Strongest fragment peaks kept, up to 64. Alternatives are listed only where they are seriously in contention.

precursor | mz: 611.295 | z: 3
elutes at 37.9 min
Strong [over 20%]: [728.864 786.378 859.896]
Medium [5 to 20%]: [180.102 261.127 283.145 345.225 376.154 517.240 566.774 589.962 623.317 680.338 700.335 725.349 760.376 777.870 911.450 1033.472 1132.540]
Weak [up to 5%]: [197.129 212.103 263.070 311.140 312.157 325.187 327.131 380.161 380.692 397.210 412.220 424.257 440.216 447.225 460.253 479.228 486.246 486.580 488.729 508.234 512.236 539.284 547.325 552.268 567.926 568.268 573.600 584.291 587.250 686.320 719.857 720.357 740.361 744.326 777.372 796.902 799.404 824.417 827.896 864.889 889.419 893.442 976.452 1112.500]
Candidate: IM(+15.99)DPNIVGSEHYDVAR
ID confidence: 99%
Mods: oxidation on M2
Molecular formula: C78H122N22O27S
Protein match: ATP synthase F(1) complex subunit beta, mitochondrial (ATP5F1B, P06576)
Observed mass: 1830.863 Da
Stretches of unproven order: V14-R16
Explained peaks: 786.38: y14 2+, 728.86: y13 2+, 859.90: y15 2+, 589.96: precursor-CH4SO 3+, 1033.47: y9, 566.77: y10 2+, 376.15: b3, 517.24: y9 2+, 623.32: y5, 1132.54: y10, 777.87: y14-NH3 2+, 760.38: y6, 261.13: b2, 700.34: b6, 680.34: y12 2+, 345.23: y3, 777.37: y14-H2O 2+, 440.22: int DPNI, 720.36: y13-NH3 2+, 460.25: y4, 263.07: int M(+15.99)D, 827.90: y15-CH4SO 2+, 312.16: b3-CH4SO, 573.60: y15 3+, 380.69: y6 2+, 719.86: y13-H2O 2+, 587.25: b5, 976.45: y8, 799.40: b7, 325.19: int PNI, 197.13: b2-CH4SO, 327.13: int DPN, 486.58: y13 3+ isotope, 486.25: y13 3+, 488.73: y8 2+, 889.42: y7, 744.33: b13 2+, 508.23: y9-H2O 2+, 424.26: int PNIV, 212.10: int PN
Looks chimeric with: FYSVNVDYSK, charge 2, m/z 611.29; its peaks: 311.14: b2, 397.21: y3, 512.24: y4, 725.35: y6, 824.42: y7, 911.45: y8

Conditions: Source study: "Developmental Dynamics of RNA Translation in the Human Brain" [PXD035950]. Species: Homo sapiens. Experimental condition: material: cerebral cortex; time: adult. Proteins were cut into peptides with trypsin. Run on LTQ Orbitrap Velos, fragmented with CID.